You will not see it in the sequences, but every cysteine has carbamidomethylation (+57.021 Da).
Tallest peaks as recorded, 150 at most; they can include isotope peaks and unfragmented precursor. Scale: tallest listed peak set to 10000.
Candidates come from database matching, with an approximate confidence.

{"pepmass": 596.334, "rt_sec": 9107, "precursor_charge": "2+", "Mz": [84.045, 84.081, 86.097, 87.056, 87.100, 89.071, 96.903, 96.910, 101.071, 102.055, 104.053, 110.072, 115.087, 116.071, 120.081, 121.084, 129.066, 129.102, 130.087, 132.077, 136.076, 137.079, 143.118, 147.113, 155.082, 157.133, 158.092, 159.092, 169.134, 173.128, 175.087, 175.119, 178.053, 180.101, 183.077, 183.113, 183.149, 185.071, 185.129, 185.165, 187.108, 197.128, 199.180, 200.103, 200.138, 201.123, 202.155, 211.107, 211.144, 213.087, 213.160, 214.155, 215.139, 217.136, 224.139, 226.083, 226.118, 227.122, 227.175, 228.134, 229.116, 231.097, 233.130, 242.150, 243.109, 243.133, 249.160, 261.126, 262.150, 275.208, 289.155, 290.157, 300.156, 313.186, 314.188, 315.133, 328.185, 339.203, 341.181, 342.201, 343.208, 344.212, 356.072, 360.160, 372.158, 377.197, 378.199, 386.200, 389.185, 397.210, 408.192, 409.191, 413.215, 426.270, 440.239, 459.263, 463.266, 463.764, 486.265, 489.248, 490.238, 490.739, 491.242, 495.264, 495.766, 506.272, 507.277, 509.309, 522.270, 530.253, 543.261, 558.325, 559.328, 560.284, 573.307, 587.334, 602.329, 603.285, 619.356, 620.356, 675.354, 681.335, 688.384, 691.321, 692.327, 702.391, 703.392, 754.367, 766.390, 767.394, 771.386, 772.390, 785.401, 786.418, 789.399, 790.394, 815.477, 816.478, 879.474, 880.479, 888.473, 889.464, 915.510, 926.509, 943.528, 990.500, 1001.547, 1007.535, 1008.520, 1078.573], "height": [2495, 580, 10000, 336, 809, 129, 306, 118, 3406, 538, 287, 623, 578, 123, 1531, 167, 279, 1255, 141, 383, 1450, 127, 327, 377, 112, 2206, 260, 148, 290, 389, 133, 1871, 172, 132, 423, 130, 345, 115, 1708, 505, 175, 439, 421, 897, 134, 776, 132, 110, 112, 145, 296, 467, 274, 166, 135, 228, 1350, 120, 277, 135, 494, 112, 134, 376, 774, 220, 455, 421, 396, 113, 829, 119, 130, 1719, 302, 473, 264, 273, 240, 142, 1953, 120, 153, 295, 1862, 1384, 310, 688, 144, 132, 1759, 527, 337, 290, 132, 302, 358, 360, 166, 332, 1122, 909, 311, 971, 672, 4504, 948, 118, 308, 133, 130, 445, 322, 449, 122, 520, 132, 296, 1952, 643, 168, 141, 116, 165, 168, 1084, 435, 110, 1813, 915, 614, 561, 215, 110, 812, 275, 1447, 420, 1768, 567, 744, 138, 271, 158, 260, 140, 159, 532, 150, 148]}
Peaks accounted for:
imm(Q-NH3): 84.045
imm(L/I): 86.097
imm(L/I)+i: 87.100
imm(Q): 101.071
imm(M): 104.053
imm(F): 120.081
imm(F)+i: 121.084
a2: 157.133
y1-NH3: 158.092
y1: 175.119
internal LP-CO: 183.149
b2: 185.129
internal AQ: 200.103
internal LP: 211.144
internal QL-CO: 214.155
internal LM(ox)-CO: 233.130
internal QL: 242.150
internal LM(ox): 261.126
y2: 262.150
b3: 313.186
b3+i: 314.188
internal QLM(ox): 389.185
b4: 426.270
y7²⁺: 440.239
y4-NH3: 489.248
y8-H2O²⁺: 495.264
y8-H2O²⁺+i: 495.766
y4: 506.272
y4+i: 507.277
b5-CH4SO: 509.309
b5: 573.307
y5-NH3: 602.329
y5: 619.356
y5+i: 620.356
y6-CH4SO: 702.391
y6-CH4SO+i: 703.392
y6: 766.390
y6+i: 767.394
y7-CH4SO: 815.477
y7-CH4SO+i: 816.478
y7: 879.474
y7+i: 880.479
y8-NH3: 990.500
y8: 1007.535
y9: 1078.573
Possible peptides: {"LAQLM(ox)LPFSR": "99%"}
Chemical formula: C54H90N14O14S
Intensity explained: 55%
Backbone bonds with an ion: 8 of 9
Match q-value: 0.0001

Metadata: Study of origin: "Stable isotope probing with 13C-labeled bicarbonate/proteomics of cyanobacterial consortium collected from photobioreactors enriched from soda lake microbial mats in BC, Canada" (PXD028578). Cell pellets lysed in SDT buffer with bead beating and heating; FASP tryptic digestion; nanoLC on 50 cm PepMap C18 column, 260 min gradient, Q Exactive Plus Orbitrap; 13C/12C of peptides by Calis-p. Recorded for this sample: organism: cyanobacterial consortium (Candidatus Phormidium alkaliphilum with heterotrophic bacteria); material: cell pellet; treatment: 13C-bicarbonate (2% 13C); setting: stirred photobioreactor, 16:8 h light:dark. Proteins were digested with trypsin. Fragmentation by HCD.